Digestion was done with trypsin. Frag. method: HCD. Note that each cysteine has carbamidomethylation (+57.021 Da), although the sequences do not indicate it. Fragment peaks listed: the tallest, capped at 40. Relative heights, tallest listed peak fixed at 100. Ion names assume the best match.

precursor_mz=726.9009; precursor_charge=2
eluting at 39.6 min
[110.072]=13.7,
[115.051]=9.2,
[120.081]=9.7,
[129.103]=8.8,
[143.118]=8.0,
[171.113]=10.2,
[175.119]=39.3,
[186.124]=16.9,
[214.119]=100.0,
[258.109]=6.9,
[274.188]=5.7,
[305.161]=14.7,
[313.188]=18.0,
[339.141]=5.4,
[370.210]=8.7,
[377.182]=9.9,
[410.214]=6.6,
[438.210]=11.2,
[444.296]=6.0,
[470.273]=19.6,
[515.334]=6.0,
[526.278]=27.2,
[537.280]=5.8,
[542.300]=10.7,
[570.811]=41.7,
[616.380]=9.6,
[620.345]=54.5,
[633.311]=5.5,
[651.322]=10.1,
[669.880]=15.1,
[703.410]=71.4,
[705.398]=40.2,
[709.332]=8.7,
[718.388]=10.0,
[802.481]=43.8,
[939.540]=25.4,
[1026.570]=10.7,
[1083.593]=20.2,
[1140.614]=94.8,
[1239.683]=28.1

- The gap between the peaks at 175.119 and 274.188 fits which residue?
  The difference is 99.069, which corresponds to valine (V), residue mass 99.068.

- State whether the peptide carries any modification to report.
  Yes, it has carbamylation on the N-terminus.

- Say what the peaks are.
  175.119 y_1 +R | 274.188 y_2 +V | 444.296 y_4 +AV | 515.334 y_5 +A | 616.380 y_6 +T | 703.410 y_7 +S | 802.481 y_8 +V | 939.540 y_9 +H | 470.273 y_9(2+) | 1026.570 y_10 +S | 1083.593 y_11 +G | 542.300 y_11(2+) | 1140.614 y_12 +G | 570.811 y_12(2+) | 1239.683 y_13 +V | 620.345 y_13(2+) | 669.880 y_14(2+) +V | 115.051 b_1 +[+43.0058]-A | 214.119 b_2 +V | 313.188 b_3 +V | 370.210 b_4 +G | 651.322 b_7 +GSH | 633.311 b_7-H2O | 410.214 b_9-H2O(2+) | 186.124 a_2 | 718.388 precursor-NH3(2+) | 143.118 int AV-CO | 171.113 int AV | 339.141 int GGSH | 110.072 H immonium

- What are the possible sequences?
  [+43.0058]-AVVGGSHVSTAAVVR
Chance of being right: 99%

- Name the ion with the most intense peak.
  That peak, m/z 214.119, is b_2: the first 2 residues (AV), charge 1+.

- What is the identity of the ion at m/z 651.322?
  Peak m/z 651.322 -> b_7: the first 7 residues (AVVGGSH), charge 1+.

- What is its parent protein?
  Probable D-lactate dehydrogenase, mitochondrial (LDHD, Q86WU2), residues 37 to 51.